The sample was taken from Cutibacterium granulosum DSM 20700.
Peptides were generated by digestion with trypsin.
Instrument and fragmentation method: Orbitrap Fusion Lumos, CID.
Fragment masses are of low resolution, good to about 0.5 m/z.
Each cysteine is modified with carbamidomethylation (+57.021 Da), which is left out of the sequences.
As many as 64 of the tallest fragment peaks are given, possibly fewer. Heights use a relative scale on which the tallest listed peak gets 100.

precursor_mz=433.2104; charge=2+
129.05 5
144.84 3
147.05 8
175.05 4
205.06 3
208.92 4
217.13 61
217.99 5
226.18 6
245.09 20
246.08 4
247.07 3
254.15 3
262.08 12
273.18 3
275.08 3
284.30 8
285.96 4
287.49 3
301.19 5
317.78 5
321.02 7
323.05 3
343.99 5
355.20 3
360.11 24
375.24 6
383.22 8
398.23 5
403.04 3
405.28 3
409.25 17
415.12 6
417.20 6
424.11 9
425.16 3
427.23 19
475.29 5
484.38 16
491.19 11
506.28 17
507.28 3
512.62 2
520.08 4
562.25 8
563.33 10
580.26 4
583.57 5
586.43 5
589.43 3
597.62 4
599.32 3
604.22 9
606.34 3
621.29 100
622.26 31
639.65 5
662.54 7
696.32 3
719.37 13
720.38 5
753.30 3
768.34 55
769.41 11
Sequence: PFDMIDK
Match confidence: 99%
Runners-up: n/a
Formula: C39H60N8O12S | Calculated monoisotopic mass: 864.4051 Da | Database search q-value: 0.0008 | Protein match: Elongation factor Tu (tuf, U1G9Y4) | Organism: Cutibacterium granulosum | Precursor neutral mass: 864.406 Da | Termini: one end was not made by the enzyme | Order taken from the database: none
What each peak is: 129.05 y1-H2O | 147.05 y1 | 217.13 a2 | 245.09 b2 | 262.08 y2 | 360.11 b3 | 375.24 y3 | 424.11 precursor-H2O 2+ | 491.19 b4 | 506.28 y4 | 507.28 y4 13C | 604.22 b5 | 621.29 y5 | 622.26 y5 13C | 719.37 b6 | 720.38 b6 13C | 768.34 y6 | 769.41 y6 13C